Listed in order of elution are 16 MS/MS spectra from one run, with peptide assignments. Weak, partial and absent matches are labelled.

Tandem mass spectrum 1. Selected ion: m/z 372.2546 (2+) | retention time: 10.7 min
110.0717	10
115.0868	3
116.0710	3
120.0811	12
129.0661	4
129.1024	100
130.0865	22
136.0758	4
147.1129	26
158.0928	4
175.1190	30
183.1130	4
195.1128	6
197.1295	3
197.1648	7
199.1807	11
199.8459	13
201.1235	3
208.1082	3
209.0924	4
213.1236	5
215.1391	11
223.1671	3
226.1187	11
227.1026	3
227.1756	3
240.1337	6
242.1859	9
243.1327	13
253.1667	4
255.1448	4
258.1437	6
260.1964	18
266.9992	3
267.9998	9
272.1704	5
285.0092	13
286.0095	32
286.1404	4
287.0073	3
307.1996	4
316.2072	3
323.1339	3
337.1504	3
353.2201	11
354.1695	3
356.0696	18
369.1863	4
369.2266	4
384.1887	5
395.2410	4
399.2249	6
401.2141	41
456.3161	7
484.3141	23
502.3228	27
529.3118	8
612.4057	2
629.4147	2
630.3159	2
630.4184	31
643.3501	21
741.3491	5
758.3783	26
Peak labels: nothing assigned
ID: no reliable match

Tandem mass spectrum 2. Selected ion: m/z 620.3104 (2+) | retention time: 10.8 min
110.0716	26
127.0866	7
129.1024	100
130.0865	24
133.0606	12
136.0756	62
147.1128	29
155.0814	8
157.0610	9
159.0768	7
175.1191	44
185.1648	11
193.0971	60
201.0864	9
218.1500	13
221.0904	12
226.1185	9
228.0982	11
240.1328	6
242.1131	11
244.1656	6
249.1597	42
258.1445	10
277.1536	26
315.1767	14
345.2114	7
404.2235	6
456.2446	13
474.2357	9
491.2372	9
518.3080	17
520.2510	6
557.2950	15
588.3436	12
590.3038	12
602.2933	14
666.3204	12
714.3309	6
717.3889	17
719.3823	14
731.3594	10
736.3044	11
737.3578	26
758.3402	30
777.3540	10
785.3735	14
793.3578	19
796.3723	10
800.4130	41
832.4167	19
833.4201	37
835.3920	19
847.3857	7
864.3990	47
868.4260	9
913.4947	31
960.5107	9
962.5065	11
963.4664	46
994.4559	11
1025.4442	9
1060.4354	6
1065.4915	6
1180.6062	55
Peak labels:
mz,ion
147.11,y1 +K
518.31,y4 +TNR
793.36,y6 +C(cam)D
864.40,y7 +A
963.47,y8 +V
277.15,b2 +YL
129.10,y1-H2O
130.09,y1-NH3
249.16,a2
136.08,imm. Y
ID: YLVAC(cam)DTNRK
Probability correct: 85%

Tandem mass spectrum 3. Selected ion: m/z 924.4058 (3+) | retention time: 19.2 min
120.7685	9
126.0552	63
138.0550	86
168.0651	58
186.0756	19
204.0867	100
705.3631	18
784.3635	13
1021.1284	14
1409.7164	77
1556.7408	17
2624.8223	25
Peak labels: nothing assigned
ID: no peptide assigned

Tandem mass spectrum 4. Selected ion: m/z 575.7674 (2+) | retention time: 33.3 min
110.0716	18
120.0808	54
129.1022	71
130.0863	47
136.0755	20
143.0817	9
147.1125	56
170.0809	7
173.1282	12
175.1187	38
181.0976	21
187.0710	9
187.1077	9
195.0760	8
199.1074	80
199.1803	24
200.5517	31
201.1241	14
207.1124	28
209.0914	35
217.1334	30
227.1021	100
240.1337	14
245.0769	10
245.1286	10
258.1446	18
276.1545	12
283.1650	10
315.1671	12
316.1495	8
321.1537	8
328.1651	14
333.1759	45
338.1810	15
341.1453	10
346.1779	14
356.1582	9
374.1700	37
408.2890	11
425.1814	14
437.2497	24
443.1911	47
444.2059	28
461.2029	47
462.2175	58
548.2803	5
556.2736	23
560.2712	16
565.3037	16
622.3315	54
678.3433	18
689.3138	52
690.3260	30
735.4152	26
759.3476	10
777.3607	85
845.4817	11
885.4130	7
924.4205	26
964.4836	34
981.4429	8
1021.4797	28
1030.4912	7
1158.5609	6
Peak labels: nothing assigned
ID: no confident match

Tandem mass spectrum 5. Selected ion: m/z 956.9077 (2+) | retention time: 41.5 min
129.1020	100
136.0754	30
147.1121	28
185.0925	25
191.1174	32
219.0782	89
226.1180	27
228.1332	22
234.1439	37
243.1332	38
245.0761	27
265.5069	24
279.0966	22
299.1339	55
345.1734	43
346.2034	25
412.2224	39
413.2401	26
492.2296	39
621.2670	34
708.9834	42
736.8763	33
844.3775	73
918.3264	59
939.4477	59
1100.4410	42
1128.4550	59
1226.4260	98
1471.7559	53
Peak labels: nothing assigned
ID: no peptide assigned

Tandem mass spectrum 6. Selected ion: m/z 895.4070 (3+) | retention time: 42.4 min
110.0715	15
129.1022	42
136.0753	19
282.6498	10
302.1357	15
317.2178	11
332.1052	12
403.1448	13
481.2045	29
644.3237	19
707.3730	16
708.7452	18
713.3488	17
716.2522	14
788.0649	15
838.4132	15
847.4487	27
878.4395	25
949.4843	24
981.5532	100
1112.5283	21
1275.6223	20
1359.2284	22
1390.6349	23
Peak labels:
mz,ion
481.20,y4
707.37,y6 +LI
949.48,y9 +GNA
1112.53,y10 +Y
1275.62,y11 +Y
129.10,y1-H2O
110.07,imm. H
136.08,imm. Y
ID: VANHVAQC(cam)SC(cam)PANYYGNALISC(cam)SK
Probability correct: 60%

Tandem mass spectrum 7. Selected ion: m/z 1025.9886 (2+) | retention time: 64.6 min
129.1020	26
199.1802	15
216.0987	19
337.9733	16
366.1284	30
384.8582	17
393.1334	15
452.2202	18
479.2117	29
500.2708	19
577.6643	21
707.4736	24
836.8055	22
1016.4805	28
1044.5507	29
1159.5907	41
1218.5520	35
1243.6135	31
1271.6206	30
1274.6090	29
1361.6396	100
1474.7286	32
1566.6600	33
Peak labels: nothing assigned
ID: unidentified

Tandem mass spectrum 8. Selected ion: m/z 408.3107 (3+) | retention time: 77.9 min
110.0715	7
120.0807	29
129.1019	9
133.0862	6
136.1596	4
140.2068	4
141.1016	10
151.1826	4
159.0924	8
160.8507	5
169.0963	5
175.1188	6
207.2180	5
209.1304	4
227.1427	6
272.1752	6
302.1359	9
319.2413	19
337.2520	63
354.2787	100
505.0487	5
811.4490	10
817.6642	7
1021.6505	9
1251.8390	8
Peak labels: nothing assigned
ID: unidentified

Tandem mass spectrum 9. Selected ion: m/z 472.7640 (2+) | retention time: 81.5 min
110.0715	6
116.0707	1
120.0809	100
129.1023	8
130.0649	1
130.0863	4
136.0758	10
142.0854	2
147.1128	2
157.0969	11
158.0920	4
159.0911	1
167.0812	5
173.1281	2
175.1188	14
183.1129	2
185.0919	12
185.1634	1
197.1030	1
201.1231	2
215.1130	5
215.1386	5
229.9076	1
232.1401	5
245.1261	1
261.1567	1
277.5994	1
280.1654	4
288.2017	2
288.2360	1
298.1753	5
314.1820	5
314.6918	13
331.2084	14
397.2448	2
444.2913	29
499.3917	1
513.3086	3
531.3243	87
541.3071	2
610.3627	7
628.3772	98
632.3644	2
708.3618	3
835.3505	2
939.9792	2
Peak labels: nothing assigned
ID: not identified

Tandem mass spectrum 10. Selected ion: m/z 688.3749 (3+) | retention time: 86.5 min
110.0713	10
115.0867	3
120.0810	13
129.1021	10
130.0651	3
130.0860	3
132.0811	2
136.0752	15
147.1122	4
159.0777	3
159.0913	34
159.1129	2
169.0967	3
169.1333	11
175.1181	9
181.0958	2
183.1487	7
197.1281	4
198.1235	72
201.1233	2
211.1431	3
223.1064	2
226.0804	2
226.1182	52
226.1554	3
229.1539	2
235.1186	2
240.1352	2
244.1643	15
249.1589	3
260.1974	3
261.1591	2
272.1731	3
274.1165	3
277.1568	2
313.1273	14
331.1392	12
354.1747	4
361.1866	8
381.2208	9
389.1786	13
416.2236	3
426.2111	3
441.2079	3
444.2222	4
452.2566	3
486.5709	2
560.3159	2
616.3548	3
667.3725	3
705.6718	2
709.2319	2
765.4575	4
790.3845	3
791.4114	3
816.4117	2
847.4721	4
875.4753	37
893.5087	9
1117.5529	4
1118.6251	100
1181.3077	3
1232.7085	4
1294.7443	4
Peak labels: nothing assigned
ID: no reliable match

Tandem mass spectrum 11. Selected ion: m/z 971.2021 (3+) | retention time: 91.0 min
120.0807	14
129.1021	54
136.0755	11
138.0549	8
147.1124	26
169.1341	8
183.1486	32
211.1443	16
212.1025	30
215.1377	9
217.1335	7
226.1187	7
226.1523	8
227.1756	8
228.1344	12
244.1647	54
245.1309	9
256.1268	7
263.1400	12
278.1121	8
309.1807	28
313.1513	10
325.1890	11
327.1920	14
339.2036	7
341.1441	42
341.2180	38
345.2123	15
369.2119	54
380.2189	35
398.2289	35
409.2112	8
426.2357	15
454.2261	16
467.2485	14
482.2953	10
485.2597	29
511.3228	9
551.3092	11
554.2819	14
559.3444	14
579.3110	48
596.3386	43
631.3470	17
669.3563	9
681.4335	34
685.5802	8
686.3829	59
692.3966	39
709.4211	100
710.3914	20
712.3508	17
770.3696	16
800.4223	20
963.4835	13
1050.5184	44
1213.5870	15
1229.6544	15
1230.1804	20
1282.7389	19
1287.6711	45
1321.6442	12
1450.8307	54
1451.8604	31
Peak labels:
mz,ion
147.11,y1 +K
244.16,y2 +P
345.21,y3 +T
559.34,y5 +TL
1282.74,y12
1450.83,y14 +PA
211.14,b2 +LP
325.19,b3 +N
454.23,b4 +E
129.10,y1-H2O
226.15,y2-H2O
183.15,a2
426.24,a4
120.08,imm. F
136.08,imm. Y
ID: LPNEPFLQSSGYKPAPLDLTAITLTPK
Probability correct: 90%

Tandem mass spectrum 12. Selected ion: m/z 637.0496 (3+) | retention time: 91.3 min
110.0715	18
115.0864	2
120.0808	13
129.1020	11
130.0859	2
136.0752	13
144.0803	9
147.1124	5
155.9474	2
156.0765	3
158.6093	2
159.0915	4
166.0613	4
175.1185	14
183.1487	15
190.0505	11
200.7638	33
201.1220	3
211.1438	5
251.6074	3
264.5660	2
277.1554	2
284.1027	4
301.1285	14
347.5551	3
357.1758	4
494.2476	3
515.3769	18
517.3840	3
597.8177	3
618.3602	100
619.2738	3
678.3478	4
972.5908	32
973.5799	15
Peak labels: nothing assigned
ID: none found

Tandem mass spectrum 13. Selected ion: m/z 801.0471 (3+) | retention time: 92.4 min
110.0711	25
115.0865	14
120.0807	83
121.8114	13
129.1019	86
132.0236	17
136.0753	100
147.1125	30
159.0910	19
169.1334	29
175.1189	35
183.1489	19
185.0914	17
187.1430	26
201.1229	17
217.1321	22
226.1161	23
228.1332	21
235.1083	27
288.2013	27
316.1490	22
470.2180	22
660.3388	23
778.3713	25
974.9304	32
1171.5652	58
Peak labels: nothing assigned
ID: unassigned

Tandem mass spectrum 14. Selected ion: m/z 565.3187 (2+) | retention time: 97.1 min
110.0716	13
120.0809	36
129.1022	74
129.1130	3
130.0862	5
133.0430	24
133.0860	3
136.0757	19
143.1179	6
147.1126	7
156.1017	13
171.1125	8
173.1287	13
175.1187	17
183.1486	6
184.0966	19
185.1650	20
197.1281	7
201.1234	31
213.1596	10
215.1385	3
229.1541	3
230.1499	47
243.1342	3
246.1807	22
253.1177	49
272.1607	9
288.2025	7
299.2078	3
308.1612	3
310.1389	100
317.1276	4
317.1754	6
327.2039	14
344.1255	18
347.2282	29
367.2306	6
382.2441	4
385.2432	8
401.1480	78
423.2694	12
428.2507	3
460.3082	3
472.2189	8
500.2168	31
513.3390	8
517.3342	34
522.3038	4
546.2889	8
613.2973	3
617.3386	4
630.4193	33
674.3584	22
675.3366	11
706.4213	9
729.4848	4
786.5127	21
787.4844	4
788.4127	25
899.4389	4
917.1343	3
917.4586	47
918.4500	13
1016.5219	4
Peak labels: nothing assigned
ID: no reliable match

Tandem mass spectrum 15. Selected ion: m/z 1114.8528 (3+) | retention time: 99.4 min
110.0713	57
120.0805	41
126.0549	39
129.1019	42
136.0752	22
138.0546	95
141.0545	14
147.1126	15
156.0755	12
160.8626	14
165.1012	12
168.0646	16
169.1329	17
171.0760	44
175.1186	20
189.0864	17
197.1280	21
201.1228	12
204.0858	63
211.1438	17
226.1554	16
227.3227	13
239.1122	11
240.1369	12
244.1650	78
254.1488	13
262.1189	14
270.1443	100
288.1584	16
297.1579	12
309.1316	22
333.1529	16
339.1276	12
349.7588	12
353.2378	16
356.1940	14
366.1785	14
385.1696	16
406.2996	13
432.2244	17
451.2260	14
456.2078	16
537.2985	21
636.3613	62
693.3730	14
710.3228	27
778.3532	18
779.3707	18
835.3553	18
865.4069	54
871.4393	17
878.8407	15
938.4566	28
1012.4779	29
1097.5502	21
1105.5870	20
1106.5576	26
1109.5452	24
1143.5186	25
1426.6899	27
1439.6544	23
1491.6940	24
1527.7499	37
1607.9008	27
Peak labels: nothing assigned
ID: no confident match
A peptide near this m/z would explain some peaks: STVANFQC(cam)TDIDDPLHTGLIMFSSGTTGMPK [z=3] - y1 147.11, b2 189.09, y2 244.17, y4 432.22, y9 865.41, y10 1012.48, y11 1143.52, y15 1527.75

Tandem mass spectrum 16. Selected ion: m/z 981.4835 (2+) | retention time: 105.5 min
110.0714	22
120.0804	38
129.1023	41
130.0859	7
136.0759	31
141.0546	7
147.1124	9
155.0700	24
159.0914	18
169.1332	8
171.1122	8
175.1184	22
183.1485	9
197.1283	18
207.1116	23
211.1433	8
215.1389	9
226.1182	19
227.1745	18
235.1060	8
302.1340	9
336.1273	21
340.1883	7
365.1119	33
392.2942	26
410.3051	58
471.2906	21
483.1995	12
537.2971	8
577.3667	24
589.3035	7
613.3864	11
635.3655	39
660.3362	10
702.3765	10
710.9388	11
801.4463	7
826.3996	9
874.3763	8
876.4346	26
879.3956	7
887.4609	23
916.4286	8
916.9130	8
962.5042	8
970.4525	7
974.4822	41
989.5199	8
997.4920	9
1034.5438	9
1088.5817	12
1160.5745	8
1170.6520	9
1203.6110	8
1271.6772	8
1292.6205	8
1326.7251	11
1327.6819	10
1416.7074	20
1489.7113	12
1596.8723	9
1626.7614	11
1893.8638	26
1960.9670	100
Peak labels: nothing assigned
ID: no reliable match

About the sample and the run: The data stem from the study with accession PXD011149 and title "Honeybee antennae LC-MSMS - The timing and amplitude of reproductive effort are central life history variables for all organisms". The specimen is from Apis mellifera. Enzyme used for proteolysis: trypsin. Instrument used: Q Exactive.